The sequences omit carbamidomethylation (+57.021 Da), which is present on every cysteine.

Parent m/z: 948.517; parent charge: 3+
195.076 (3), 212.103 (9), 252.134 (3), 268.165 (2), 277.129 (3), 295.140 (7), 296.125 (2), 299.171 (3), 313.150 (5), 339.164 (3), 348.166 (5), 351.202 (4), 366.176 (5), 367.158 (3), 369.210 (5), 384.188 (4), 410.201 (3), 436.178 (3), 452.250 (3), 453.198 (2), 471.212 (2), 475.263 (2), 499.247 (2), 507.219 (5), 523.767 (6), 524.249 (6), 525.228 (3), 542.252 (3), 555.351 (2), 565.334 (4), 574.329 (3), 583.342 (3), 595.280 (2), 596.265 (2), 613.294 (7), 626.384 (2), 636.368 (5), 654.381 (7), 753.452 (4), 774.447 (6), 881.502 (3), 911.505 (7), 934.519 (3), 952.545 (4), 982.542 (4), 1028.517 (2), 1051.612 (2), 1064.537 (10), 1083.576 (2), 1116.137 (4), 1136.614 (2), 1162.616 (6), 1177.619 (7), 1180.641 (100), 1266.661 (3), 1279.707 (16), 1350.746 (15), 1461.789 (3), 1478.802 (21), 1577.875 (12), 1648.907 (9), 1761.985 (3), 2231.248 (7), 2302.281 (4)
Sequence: NPTASAAPLGTTLAVQAVPTAHSIVQATR
ID confidence: very high
Modified residues: none | Chemical formula: C123H207N37O40 | Bond coverage: 17 of 28 | Measured neutral mass: 2842.529 Da
Annotation: 475.263: y4; 574.329: y5; 774.447: y7; 911.505: y8; 982.542: y9; 1180.641: y11; 1279.707: y12; 1350.746: y13; 1478.802: y14; 1577.875: y15; 1648.907: y16; 1761.985: y17; 881.502: y17++; 2231.248: y22; 1116.137: y22++; 2302.281: y23; 212.103: b2; 313.150: b3; 384.188: b4; 542.252: b6; 613.294: b7; 1266.661: b14; 1461.789: y14-NH3; 195.076: b2-NH3; 295.140: b3-H2O; 296.125: b3-NH3; 366.176: b4-H2O; 367.158: b4-NH3; 524.249: b6-H2O; 525.228: b6-NH3; 595.280: b7-H2O; 596.265: b7-NH3; 1064.537: b12-H2O; 1177.619: b13-H2O; 268.165: internal PLG; 299.171: internal AVQ; 369.210: internal PLGT; 499.247: internal PTASAA; 583.342: internal PLGTTL

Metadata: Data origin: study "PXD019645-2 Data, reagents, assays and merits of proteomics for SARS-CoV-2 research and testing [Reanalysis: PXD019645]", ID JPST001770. Digested with trypsin. Which instrument? Orbitrap Fusion Lumos.